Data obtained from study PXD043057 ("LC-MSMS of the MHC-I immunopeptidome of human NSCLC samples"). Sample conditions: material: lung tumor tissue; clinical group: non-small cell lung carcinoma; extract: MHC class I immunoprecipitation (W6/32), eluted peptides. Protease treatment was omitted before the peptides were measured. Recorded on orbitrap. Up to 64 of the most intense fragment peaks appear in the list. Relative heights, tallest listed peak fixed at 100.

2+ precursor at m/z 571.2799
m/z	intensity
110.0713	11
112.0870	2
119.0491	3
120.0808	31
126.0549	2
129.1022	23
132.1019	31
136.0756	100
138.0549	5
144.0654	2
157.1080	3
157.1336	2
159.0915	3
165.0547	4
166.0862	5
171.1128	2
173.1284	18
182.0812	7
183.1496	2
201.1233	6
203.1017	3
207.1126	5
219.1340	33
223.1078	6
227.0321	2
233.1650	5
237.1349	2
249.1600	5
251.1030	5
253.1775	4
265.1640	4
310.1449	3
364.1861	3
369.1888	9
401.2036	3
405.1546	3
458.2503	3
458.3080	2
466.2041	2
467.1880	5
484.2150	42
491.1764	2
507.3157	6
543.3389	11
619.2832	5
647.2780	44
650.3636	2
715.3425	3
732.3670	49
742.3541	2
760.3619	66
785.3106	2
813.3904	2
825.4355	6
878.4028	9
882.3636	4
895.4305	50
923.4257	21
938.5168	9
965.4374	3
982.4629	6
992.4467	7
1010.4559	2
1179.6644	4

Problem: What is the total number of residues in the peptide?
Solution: Residues: 9.

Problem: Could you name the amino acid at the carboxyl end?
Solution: It is leucine or isoleucine (L/I).

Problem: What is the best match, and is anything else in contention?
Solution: RPDDYLYSL
Conf.: firm, 99%

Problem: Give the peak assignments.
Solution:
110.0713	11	?
112.0870	2	R-NH3 immonium
119.0491	3	?
120.0808	31	?
126.0549	2	?
129.1022	23	?
132.1019	31	y1
136.0756	100	Y immonium
138.0549	5	?
144.0654	2	?
157.1080	3	?
157.1336	2	?
159.0915	3	?
165.0547	4	?
166.0862	5	?
171.1128	2	?
173.1284	18	?
182.0812	7	?
183.1496	2	?
201.1233	6	y2-H2O
203.1017	3	?
207.1126	5	?
219.1340	33	y2
223.1078	6	internal YS-CO
227.0321	2	?
233.1650	5	?
237.1349	2	b2-NH3
249.1600	5	?
251.1030	5	internal YS
253.1775	4	?
265.1640	4	?
310.1449	3	?
364.1861	3	y3-H2O
369.1888	9	b3
401.2036	3	?
405.1546	3	?
458.2503	3	?
458.3080	2	?
466.2041	2	b4-H2O
467.1880	5	b4-NH3
484.2150	42	b4
491.1764	2	internal PDDY
507.3157	6	?
543.3389	11	?
619.2832	5	a5
647.2780	44	b5
650.3636	2	?
715.3425	3	?
732.3670	49	a6
742.3541	2	b6-H2O
760.3619	66	b6
785.3106	2	?
813.3904	2	?
825.4355	6	?
878.4028	9	?
882.3636	4	?
895.4305	50	a7
923.4257	21	b7
938.5168	9	?
965.4374	3	?
982.4629	6	a8
992.4467	7	b8-H2O
1010.4559	2	b8
1179.6644	4	?

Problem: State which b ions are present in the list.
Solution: b3, b4, b5, b6, b7 and b8.

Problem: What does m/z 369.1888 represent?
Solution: m/z 369.1888 is labelled b3, which refers to the first 3 residues (RPD), charge 1+.